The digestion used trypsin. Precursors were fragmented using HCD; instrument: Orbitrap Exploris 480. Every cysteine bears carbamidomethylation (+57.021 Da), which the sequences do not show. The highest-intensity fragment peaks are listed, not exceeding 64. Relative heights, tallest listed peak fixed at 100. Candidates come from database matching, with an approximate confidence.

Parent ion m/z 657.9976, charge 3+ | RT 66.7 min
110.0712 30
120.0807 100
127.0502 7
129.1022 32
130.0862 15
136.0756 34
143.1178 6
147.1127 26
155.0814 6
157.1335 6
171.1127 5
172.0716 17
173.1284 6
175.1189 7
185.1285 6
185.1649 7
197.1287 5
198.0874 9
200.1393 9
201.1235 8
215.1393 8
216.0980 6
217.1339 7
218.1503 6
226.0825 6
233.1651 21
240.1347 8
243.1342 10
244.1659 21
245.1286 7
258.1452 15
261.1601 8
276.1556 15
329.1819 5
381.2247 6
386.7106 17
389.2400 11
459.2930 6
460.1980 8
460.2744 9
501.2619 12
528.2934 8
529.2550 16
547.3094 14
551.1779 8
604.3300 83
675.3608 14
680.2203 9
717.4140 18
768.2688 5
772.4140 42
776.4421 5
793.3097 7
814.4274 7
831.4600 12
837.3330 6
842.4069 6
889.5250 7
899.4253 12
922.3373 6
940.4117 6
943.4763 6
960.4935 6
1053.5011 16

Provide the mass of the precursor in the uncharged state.
The value is 1970.971 Da, the product of (m/z − 1.00728) and 3.

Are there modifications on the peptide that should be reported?
The answer is no.

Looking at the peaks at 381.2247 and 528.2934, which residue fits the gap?
A gap of 147.0687 fits phenylalanine (F), residue mass 147.0684.

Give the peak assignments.
110.0712 is imm. H | 120.0807 is imm. F | 129.1022 is y1-18 | 130.0862 is y1-17 | 147.1127 is y1 | 233.1651 is a2 | 244.1659 is y2 | 261.1601 is b2 | 381.2247 is y3 | 386.7106 is y6^2 | 528.2934 is y4 | 529.2550 is int PFFH | 675.3608 is y5 | 772.4140 is y6 | 842.4069 is b7 | 899.4253 is b8 | 1053.5011 is b10

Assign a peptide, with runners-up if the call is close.
LFSLHDEGPGFPFFHPK
Confidence in the match: secure, 99%

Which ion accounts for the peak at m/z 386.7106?
At m/z 386.7106 the ion is y6^2, which denotes the last 6 residues (PFFHPK), charge 2+.

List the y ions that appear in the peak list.
y1, y2, y3, y4, y5 and y6.